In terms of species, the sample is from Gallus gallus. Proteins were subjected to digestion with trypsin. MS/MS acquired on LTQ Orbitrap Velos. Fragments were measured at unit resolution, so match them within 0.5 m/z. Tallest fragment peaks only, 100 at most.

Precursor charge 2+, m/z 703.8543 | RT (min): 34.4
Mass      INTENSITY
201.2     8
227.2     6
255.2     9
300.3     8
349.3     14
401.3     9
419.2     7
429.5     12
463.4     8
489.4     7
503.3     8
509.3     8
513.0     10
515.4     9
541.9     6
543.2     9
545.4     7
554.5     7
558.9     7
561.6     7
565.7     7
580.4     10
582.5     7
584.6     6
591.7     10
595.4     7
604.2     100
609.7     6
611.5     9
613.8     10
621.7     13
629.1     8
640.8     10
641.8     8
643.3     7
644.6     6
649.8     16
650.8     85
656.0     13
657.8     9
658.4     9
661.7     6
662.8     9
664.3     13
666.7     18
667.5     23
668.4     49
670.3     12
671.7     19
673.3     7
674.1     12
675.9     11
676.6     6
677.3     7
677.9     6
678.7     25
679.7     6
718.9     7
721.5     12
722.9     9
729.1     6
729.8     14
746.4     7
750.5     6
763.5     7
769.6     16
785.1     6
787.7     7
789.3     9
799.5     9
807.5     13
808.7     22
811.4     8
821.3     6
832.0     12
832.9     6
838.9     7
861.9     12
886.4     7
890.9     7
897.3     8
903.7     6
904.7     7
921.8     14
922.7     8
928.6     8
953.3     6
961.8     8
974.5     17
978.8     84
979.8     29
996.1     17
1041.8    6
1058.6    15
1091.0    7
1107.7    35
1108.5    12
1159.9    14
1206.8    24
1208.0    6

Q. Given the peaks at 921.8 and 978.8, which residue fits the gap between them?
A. With a residue mass of 57.0, glycine (G) matches the gap of 57.0.

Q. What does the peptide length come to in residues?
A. 13 amino acid residues.

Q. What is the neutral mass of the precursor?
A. First m/z − 1.00728, then × 2: 1405.694 Da.

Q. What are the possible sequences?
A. SLVEGNESEITTK (0.99)

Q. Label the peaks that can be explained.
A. y11++ (604.2); y9 (978.8); y10 (1107.7); y9 13C (979.8); y6 (678.7); y11 (1206.8); b10 (1058.6); y3 (349.3); y8 (921.8); b11 (1159.9); y7 (807.5); b4 (429.5); y10 13C (1108.5); y5 (591.7); b8-NH3 (799.5); b3 (300.3); b9-NH3 (928.6); y8 13C (922.7); y9-NH3 (961.8); b2 (201.2); y8-NH3 (904.7); y10++ (554.5); b6-H2O (582.5); y6-NH3 (661.7); b10-NH3 (1041.8); y8-H2O (903.7); y6 13C (679.7); y11 13C (1208.0)

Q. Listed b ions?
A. b2, b3, b4, b10 and b11.